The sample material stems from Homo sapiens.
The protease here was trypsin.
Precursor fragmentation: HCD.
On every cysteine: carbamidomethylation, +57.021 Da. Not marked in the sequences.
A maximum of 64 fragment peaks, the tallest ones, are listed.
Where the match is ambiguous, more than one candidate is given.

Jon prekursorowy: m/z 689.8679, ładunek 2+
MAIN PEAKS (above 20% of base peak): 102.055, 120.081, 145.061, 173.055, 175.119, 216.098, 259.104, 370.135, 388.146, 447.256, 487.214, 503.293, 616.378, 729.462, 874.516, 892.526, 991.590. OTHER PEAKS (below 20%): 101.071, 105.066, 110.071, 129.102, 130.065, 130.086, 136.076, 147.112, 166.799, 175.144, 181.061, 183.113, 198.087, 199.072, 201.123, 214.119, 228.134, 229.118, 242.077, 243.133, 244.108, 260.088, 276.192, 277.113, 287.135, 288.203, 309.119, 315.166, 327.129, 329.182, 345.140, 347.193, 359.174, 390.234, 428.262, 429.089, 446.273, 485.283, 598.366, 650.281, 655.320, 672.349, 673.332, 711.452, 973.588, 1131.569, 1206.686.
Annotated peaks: y1 +R = 175.119, y2 +L = 288.203, y4 +TG = 446.273, y5 +G = 503.293, y6 +L = 616.378, y7 +L = 729.462, y8 +Y = 892.526, y9 +V = 991.590, y11 +SQ = 1206.686, b1 +[Carbamyl]-E = 173.055, b2 +S = 260.088, b3 +Q = 388.146, b4 +V = 487.214, b5 +Y = 650.281, y4-H2O = 428.262, y5-H2O = 485.283, y6-H2O = 598.366, y7-H2O = 711.452, y8-H2O = 874.516, y9-H2O = 973.588, b2-H2O = 242.077, b3-H2O = 370.135, a1 = 145.061, int. SQ-H2O = 198.087, int. SQ = 216.098, int. QV = 228.134, int. SQV = 315.166, int. LGTG = 329.182, immonium Q = 101.071, immonium E = 102.055, immonium Y = 136.076
Best hit: [Carbamyl]-ESQVYLLGTGLR 0.99
Precursor mass error: -2.9 ppm
Share of listed intensity explained: 68%
Bond coverage: 10 of 11
Source protein: Lymphocyte cytosolic protein 2 (LCP2, Q13094)
Species: Homo sapiens
Precursor neutral mass: 1377.721 Da